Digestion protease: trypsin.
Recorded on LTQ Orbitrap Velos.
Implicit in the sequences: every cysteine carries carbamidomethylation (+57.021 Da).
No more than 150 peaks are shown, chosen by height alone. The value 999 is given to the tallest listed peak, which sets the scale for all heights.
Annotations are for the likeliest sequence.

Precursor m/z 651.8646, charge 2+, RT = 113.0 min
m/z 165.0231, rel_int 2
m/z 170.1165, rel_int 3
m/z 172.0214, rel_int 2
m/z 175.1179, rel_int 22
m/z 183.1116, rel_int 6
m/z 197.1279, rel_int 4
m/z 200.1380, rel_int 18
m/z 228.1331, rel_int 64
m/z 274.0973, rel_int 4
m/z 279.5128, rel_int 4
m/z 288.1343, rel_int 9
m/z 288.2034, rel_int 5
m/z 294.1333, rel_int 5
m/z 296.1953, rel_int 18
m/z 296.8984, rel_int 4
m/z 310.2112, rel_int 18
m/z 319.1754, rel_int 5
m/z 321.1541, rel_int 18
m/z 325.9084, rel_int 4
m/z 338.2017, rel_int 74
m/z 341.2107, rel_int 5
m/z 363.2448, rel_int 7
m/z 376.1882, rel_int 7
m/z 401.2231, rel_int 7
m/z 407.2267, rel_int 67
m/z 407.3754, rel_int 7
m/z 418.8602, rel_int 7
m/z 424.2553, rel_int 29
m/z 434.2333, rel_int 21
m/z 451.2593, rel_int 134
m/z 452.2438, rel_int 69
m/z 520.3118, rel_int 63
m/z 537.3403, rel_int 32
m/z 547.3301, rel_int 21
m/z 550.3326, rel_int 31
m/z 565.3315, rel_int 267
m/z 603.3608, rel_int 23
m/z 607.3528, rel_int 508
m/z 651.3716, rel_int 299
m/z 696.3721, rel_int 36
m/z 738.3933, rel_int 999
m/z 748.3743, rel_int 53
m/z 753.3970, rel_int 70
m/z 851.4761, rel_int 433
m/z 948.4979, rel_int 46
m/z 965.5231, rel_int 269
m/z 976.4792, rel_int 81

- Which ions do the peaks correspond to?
  y1 +R = 175.1179, y3 +IY = 451.2593, y4 +V = 550.3326, y5 +G = 607.3528, y6 +M = 738.3933, y7 +I = 851.4761, y8 +N = 965.5231, b3 +(pyro)-QLL = 338.2017, b4 +N = 452.2438, b5 +I = 565.3315, b6 +M = 696.3721, b7 +G = 753.3970, y2-NH3 = 321.1541, y8-NH3 = 948.4979, b4-H2O = 434.2333, a2 = 197.1279, a3 = 310.2112, a4 = 424.2553, a5 = 537.3403, internal LN-CO = 200.1380, internal LN = 228.1331, internal MGV = 288.1343

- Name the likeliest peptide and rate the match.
  1. (pyro)-QLLNIMGVIYR (99%)

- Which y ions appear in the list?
  y1, y3, y4, y5, y6, y7 and y8.

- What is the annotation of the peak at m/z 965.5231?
  The signal at m/z 965.5231 is annotated y8: the last 8 residues (NIMGVIYR), charge 1+.